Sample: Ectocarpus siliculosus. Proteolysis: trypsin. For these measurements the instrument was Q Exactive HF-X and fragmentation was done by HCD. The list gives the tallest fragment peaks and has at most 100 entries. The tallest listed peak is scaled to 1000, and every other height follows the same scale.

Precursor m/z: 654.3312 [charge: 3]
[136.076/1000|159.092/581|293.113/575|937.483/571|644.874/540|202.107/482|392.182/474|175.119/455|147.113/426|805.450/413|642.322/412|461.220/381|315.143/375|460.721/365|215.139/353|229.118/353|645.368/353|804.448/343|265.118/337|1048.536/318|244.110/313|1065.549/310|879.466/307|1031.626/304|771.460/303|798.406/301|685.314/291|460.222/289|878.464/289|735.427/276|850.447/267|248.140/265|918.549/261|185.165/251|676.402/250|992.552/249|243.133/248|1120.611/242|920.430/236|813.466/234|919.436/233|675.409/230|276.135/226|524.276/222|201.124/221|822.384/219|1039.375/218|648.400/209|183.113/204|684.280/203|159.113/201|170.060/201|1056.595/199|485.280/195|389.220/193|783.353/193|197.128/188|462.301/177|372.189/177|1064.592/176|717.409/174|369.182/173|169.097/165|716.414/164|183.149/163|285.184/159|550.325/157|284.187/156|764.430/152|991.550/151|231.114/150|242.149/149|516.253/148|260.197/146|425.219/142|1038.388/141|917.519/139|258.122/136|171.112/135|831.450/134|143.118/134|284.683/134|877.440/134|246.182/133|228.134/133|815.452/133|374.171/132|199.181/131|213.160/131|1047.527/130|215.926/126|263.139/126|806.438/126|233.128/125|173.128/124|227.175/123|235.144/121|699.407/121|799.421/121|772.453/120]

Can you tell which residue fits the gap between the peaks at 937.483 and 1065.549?
Spacing 128.066 -> glutamine (Q), residue mass 128.059.

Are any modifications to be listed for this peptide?
No reportable modification.

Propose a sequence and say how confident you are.
1. EYVYEVIQSDSSVTTLK (prob. 99%)

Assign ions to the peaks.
{"136.08": "imm(Y)", "293.11": "b2+", "937.48": "y9+", "392.18": "b3+", "147.11": "y1+", "265.12": "a2+", "1065.55": "y10+", "735.43": "y7+", "850.45": "y8+", "524.28": "y10-H2O++", "648.40": "y6+", "684.28": "b5+", "783.35": "b6+", "462.30": "y4+", "717.41": "y7-H2O+", "260.20": "y2+", "374.17": "b3-H2O+", "1047.53": "y10-H2O+"}

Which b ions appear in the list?
b2, b3, b5 and b6.

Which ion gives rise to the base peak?
m/z 136.076 is identified as imm(Y), representing the immonium ion of tyrosine.